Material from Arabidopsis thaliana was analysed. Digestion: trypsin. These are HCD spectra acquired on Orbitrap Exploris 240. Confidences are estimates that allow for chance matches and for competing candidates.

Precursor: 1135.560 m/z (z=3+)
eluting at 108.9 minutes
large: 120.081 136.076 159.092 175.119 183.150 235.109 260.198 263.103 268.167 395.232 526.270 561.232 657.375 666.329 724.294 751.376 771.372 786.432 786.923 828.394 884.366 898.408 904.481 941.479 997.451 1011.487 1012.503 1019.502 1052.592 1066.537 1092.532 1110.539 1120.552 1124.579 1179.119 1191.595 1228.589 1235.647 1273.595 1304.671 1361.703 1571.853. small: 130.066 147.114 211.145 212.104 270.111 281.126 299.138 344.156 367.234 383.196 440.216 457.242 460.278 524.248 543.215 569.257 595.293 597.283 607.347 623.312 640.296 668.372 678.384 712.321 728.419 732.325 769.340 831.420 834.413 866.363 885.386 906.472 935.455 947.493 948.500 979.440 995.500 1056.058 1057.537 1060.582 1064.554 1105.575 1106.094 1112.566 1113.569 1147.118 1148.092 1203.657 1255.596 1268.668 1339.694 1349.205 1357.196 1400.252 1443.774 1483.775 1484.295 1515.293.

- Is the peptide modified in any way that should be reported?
  No, there is none to report.

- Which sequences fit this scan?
  1) DGPLGEAEDLLYPGGSFDPLGLATDPEAFAELK | firm, 99%

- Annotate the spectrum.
  120.081 [F immonium], 136.076 [Y immonium], 147.114 [y1], 183.150 [PL-CO internal], 211.145 [PL internal], 212.104 [PGG internal], 235.109 [SF internal], 260.198 [y2], 263.103 [FD internal], 268.167 [GPL internal], 270.111 [b3], 299.138 [PGGS internal], 383.196 [b4], 440.216 [b5], 460.278 [y4], 561.232 [PGGSFD internal], 569.257 [b6], 607.347 [y5], 640.296 [b7], 678.384 [y6], 769.340 [b8], 786.432 [y15++], 866.363 [b9-H2O], 884.366 [b9], 904.481 [y8], 979.440 [b10-H2O], 997.451 [b10], 1019.502 [y9], 1057.537 [y21-H2O++], 1066.537 [y21++], 1092.532 [b11-H2O], 1110.539 [b11], 1120.552 [y10], 1191.595 [y11], 1255.596 [b12-H2O], 1273.595 [b12], 1304.671 [y12], 1361.703 [y13], 1571.853 [y15]

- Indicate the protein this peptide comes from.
  Chlorophyll a-b binding protein, chloroplastic (LHB1B1, Q39142), residues 179 to 211 (not unique: other genes encoding it, 2).